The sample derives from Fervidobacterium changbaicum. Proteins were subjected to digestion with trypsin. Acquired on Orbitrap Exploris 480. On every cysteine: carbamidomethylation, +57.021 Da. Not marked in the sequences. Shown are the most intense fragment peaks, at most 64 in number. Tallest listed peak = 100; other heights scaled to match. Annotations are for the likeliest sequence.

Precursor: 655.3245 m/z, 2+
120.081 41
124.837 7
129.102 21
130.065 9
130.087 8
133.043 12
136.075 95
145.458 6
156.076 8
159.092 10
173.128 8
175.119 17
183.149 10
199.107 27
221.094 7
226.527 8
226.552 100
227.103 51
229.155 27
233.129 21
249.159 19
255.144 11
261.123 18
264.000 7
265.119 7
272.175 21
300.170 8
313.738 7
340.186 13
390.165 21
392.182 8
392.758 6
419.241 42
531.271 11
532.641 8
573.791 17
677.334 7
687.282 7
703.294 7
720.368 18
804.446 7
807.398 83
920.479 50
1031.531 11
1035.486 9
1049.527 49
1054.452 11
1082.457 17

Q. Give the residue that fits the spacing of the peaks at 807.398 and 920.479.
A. Measured gap 113.081 versus residue mass 113.084: a match to leucine or isoleucine (L/I).

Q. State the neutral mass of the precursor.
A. 1308.634 Da; that is (m/z − 1.00728) times 2.

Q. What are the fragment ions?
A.
mz,ion
120.081,imm(F)
136.075,imm(Y)
175.119,y1+
199.107,PE-CO internal
227.103,PE internal
233.129,a2+
255.144,y2-NH3+
261.123,b2+
272.175,y2+
340.186,PEI internal
390.165,b3+
419.241,y3+
573.791,y10++
720.368,y6+
807.398,y7+
920.479,y8+
1049.527,y9+

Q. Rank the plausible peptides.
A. YPEISSVDFPR, 99%

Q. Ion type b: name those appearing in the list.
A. b2 and b3.

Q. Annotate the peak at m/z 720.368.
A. What appears at m/z 720.368 is y6+, namely the last 6 residues (SVDFPR), charge 1+.